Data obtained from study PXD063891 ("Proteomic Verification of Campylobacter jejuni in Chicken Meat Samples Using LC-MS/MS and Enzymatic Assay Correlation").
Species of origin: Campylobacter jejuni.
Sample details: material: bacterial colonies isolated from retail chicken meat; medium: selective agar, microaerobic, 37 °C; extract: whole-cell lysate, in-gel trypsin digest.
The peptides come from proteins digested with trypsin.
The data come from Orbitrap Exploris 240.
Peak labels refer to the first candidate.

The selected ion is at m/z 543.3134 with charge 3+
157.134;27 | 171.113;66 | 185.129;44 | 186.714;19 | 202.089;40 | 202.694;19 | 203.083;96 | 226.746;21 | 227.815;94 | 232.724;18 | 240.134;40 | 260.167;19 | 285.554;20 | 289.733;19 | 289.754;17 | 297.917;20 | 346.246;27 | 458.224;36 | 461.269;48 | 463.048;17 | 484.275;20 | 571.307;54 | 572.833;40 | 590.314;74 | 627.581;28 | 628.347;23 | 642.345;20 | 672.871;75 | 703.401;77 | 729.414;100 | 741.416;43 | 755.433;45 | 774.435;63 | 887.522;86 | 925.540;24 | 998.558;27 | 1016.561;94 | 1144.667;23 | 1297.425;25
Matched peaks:
y3: 346.246
y4: 461.269
y5: 590.314
y6: 703.401
y7: 774.435
y8: 887.522
y9: 1016.561
y10: 1144.667
y10++: 572.833
y12++: 672.871
y13++: 729.414
b2: 171.113
b5: 484.275
b7: 741.416
b9: 925.540
y9-H2O: 998.558
y11-H2O++: 628.347
int IA-CO: 157.134
int IA: 185.129
int AEKE: 458.224
Putative IDs: {"GIIAEKEIALEDAKK": "99%"}
Mods: none; Chemical formula: C72H126N18O24; Mass error: -0.5 ppm; Matched intensity: 62%; Backbone bonds with an ion: 10 of 14; Observed mass: 1626.918 Da; Stretches of unproven order: G1-I2, A4-E5, A13-K15